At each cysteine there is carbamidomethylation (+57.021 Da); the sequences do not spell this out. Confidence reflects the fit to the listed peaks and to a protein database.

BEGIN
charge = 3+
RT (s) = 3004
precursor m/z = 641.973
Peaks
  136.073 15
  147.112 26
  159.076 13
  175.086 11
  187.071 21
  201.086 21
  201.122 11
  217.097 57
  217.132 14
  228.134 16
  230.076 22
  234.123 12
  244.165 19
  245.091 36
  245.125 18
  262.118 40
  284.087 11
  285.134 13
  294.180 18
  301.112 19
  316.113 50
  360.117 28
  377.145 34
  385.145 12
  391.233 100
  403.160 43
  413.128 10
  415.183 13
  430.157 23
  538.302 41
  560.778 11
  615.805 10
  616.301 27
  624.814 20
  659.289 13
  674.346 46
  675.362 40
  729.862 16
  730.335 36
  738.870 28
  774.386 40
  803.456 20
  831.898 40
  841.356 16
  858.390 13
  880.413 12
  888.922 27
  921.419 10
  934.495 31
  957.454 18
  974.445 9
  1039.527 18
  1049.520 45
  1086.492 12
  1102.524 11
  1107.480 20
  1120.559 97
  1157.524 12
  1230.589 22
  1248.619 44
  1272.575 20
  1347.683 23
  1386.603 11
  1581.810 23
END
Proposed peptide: FNDAEVQADMKHFPFK (confidence 0.99)
Modifications: none
Explained intensity: 70%
Bond coverage: 15 of 15
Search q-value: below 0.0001
Taxon: Sordaria macrospora
Interpreted peaks: {"y1 +K": 147.112, "y2 +F": 294.180, "y3 +P": 391.233, "y4 +F": 538.302, "y5 +H": 675.362, "y6 +K": 803.456, "y7 +M": 934.495, "y8 +D": 1049.520, "y9 +A": 1120.559, "y9(2+)": 560.778, "y10 +Q": 1248.619, "y10(2+)": 624.814, "y11 +V": 1347.683, "y11(2+)": 674.346, "y12(2+) +E": 738.870, "y13(2+) +A": 774.386, "y14(2+) +D": 831.898, "y15(2+) +N": 888.922, "b2 +FN": 262.118, "b3 +D": 377.145, "b12": 1386.603, "y10-H2O(2+)": 615.805, "y10-NH3(2+)": 616.301, "y12-H2O(2+)": 729.862, "b2-NH3": 245.091, "b3-NH3": 360.117, "a2": 234.123, "int DA-CO": 159.076, "int DA": 187.071, "int AE": 201.086, "int VQ": 228.134, "int ND": 230.076, "int HF": 285.134, "int NDA": 301.112, "int DAE": 316.113, "int DAEV": 415.183, "int NDAE": 430.157}

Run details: The material is from Sordaria macrospora. Enzymatic digestion was performed using trypsin.